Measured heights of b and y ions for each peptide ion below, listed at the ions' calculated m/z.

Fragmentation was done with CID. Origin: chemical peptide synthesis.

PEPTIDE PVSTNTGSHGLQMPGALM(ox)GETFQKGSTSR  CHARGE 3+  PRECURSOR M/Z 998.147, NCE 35
```text
385.208		40 = b4
450.231		80 = y4
469.720		40 = b10 2+
506.265		80 = y9 2+
507.252		240 = y5
590.291		120 = b12 2+
599.297		80 = y11 2+
600.299		40 = b6
635.347		480 = y6
655.812		80 = b13 2+
657.320		80 = b7
672.814		80 = y12 2+
729.356		120 = y13 2+
732.849		80 = b15 2+
744.352		80 = b8
763.406		120 = y7
764.875		80 = y14 2+
768.367		80 = b16 2+
793.386		40 = y15 2+
824.909		120 = b17 2+
841.912		480 = y16 2+
881.411		280 = b9
898.427		280 = b18 2+
907.432		320 = y17 2+
910.474		200 = y8
938.433		120 = b10
971.461		999 = y18 2+
1011.522		160 = y9
1028.004		120 = y19 2+
1051.517		160 = b11
1056.514		400 = y20 2+
1115.517		120 = b22 2+
1125.044		160 = y21 2+
1140.564		80 = y10
1168.560		120 = y22 2+
1179.575		280 = b12
1197.070		160 = y23 2+
1197.586		519 = y11
1243.594		120 = b24 2+
1247.594		200 = y24 2+
1272.104		400 = b25 2+
1304.616		80 = y25 2+
1310.616		440 = b13
1315.620		80 = b26 2+
1344.621		120 = y12
1366.144		80 = b27 2+
1398.656		160 = y27 2+
1409.660		80 = b28 2+
1457.705		40 = y13
1464.690		40 = b15
1535.727		80 = b16
1648.811		40 = b17
1682.817		80 = y16
```

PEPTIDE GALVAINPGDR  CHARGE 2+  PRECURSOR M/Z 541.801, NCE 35
```text
175.119		10 = y1
242.150		230 = b3
290.146		20 = y2
341.218		310 = b4
347.167		30 = y3
412.255		500 = b5
421.230		80 = y8 2+
444.220		549 = y4
477.772		190 = y9 2+
513.291		80 = y10 2+
525.340		789 = b6
558.263		999 = y5
639.382		330 = b7
671.347		799 = y6
736.435		20 = b8
742.384		969 = y7
793.457		30 = b9
841.453		220 = y8
908.484		20 = b10
```

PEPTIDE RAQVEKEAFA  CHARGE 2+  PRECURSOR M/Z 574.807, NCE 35
```text
228.146		40 = b2
237.123		90 = y2
283.153		10 = y5 2+
347.674		40 = y6 2+
356.204		120 = b3
421.230		260 = b7 2+
437.203		30 = y4
455.272		290 = b4
456.749		300 = b8 2+
461.237		50 = y8 2+
496.756		80 = y9 2+
530.283		529 = b9 2+
565.298		999 = y5
584.315		410 = b5
694.341		80 = y6
712.410		170 = b6
793.409		40 = y7
841.453		180 = b7
912.490		130 = b8
921.468		50 = y8
992.505		60 = y9
```

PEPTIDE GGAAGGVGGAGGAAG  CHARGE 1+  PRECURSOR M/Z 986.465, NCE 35
```text
314.146		30 = b5
332.156		20 = y5
371.167		100 = b6
403.194		20 = y6
460.215		50 = y7
470.236		60 = b7
517.237		579 = y8
527.257		60 = b8
584.279		110 = b9
616.305		140 = y9
655.316		350 = b10
673.326		200 = y10
712.337		220 = b11
730.348		509 = y11
769.359		240 = b12
801.385		300 = y12
840.396		999 = b13
872.422		150 = y13
911.433		80 = b14
```

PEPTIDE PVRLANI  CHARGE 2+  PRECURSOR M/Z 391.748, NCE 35
```text
132.102		210 = y1
197.128		130 = b2
233.660		20 = b4 2+
246.145		240 = y2
269.179		70 = b5 2+
317.182		290 = y3
326.200		999 = b6 2+
353.230		200 = b3
430.266		50 = y4
466.314		200 = b4
537.351		569 = b5
586.367		519 = y5
651.394		899 = b6
685.436		150 = y6
```

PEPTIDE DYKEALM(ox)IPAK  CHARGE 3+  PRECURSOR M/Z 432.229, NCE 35
```text
147.113		30 = y1
214.647		10 = y4 2+
218.150		30 = y2
279.098		120 = b2
288.165		100 = y5 2+
304.140		30 = b5 2+
315.203		410 = y3
344.707		70 = y6 2+
360.682		180 = b6 2+
380.225		20 = y7 2+
407.193		30 = b3
428.287		10 = y4
490.742		80 = b8 2+
508.794		999 = y9 2+
536.235		20 = b4
539.268		20 = b9 2+
574.786		20 = b10 2+
575.322		549 = y5
590.326		60 = y10 2+
607.272		220 = b5
688.406		20 = y6
720.356		110 = b6
867.392		80 = b7
```

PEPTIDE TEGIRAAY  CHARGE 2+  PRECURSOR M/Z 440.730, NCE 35
```text
182.081		150 = y1
231.098		380 = b2
253.118		20 = y2
288.119		40 = b3
324.155		10 = y3
350.193		70 = b7 2+
390.206		10 = y7 2+
401.203		70 = b4
480.257		150 = y4
557.304		30 = b5
593.341		30 = y5
628.341		20 = b6
650.362		999 = y6
699.378		250 = b7
779.405		20 = y7
```

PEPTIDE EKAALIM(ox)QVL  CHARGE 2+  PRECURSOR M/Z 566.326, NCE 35
```text
231.170		40 = y2
258.145		50 = b2
329.182		30 = b3
359.229		100 = y3
387.215		20 = b7 2+
400.219		100 = b4
451.244		60 = b8 2+
500.778		619 = b9 2+
501.804		220 = y9 2+
506.264		999 = y4
513.303		130 = b5
619.348		250 = y5
626.387		490 = b6
732.432		150 = y6
773.423		90 = b7
803.470		40 = y7
874.507		120 = y8
901.481		80 = b8
1000.550		90 = b9
```

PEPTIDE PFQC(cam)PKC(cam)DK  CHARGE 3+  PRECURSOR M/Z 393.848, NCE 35
```text
147.113		50 = y1
245.128		90 = b2
324.163		40 = y5 2+
373.187		80 = b3
379.686		20 = b6 2+
404.178		60 = y6 2+
422.170		40 = y3
459.702		639 = b7 2+
468.207		310 = y7 2+
517.215		360 = b8 2+
533.218		70 = b4
541.742		999 = y8 2+
630.270		10 = b5
647.318		90 = y5
758.365		10 = b6
807.349		80 = y6
```

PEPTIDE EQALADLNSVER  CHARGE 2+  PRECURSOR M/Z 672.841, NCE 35
```text
258.108		40 = b2
304.162		110 = y2
329.146		60 = b3
403.230		70 = y3
442.230		60 = b4
490.262		210 = y4
508.772		50 = y9 2+
513.267		80 = b5
544.291		90 = y10 2+
604.305		370 = y5
608.320		10 = y11 2+
628.294		40 = b6
717.389		270 = y6
741.378		50 = b7
832.416		889 = y7
855.421		30 = b8
903.453		999 = y8
942.453		10 = b9
1016.537		200 = y9
1041.521		20 = b10
1087.574		210 = y10
1170.564		20 = b11
```

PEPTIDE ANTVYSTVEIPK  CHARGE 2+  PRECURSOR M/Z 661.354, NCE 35
```text
244.166		260 = y2
287.135		60 = b3
343.708		10 = y6 2+
357.250		140 = y3
386.203		140 = b4
387.224		30 = y7 2+
468.755		20 = y8 2+
486.292		130 = y4
518.290		30 = y9 2+
549.267		130 = b5
568.814		70 = y10 2+
585.361		90 = y5
625.835		50 = y11 2+
636.299		60 = b6
686.408		100 = y6
737.346		60 = b7
773.440		310 = y7
836.415		50 = b8
936.504		999 = y8
965.457		120 = b9
1035.572		140 = y9
1078.542		390 = b10
1136.620		90 = y10
1175.594		60 = b11
```

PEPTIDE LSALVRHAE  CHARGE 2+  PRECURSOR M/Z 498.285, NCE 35
```text
148.060		254 = y1
201.123		143 = b2
219.098		190 = y2
256.632		48 = y4 2+
272.160		174 = b3
306.167		63 = y5 2+
320.711		63 = b6 2+
356.156		222 = y3
362.709		222 = y6 2+
385.245		254 = b4
389.240		396 = b7 2+
398.227		967 = y7 2+
424.759		999 = b8 2+
441.743		507 = y8 2+
484.313		856 = b5
512.258		412 = y4
611.326		729 = y5
640.414		428 = b6
724.410		285 = y6
777.473		317 = b7
795.447		365 = y7
848.510		190 = b8
882.479		127 = y8
```

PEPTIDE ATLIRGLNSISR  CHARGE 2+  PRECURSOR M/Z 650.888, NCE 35
```text
262.151		48 = y2
286.176		48 = b3
375.235		63 = y3
399.260		32 = b4
451.762		32 = y8 2+
462.267		111 = y4
463.775		48 = b9 2+
508.304		63 = y9 2+
520.317		48 = b10 2+
555.361		270 = b5
563.833		32 = b11 2+
564.846		111 = y10 2+
576.310		206 = y5
612.383		63 = b6
615.370		79 = y11 2+
689.394		95 = y6
725.467		95 = b7
746.416		999 = y7
839.510		159 = b8
902.517		32 = y8
926.542		190 = b9
1039.626		317 = b10
1126.658		317 = b11
```